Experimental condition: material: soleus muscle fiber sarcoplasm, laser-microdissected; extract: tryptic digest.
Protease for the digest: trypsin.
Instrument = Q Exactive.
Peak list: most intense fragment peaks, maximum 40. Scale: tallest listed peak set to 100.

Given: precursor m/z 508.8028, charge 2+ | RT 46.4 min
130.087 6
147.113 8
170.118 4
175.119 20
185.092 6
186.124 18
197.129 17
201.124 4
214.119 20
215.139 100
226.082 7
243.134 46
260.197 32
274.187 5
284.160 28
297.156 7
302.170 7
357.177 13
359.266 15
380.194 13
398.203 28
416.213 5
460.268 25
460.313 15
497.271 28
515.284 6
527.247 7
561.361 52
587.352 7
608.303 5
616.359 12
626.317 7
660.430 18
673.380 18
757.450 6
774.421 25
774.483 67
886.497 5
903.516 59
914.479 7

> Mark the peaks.
  215.139 a2+
  903.516 y8+
  561.361 y5+
  243.134 b2+
  260.197 y2+
  284.160 internal-VTT-H2O
  214.119 internal-NV
  660.430 y6+
  186.124 internal-NV-CO
  460.313 y4+
  359.266 y3+
  357.177 b3+
  147.113 y1+
  302.170 internal-VTT
  130.087 y1-NH3+
  757.450 y7-NH3+
  886.497 y8-NH3+
  416.213 internal-NVTT
  201.124 internal-VT

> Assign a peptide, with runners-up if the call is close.
IENVTTVLK (99%)

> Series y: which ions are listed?
y1, y2, y3, y4, y5, y6 and y8.

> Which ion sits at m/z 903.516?
The peak at m/z 903.516 is the ion y8+, which here means the last 8 residues (ENVTTVLK), charge 1+.

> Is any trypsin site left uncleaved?
No, none.

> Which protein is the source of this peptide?
Titin (Ttn, A2ASS6), residues 5942 to 5950.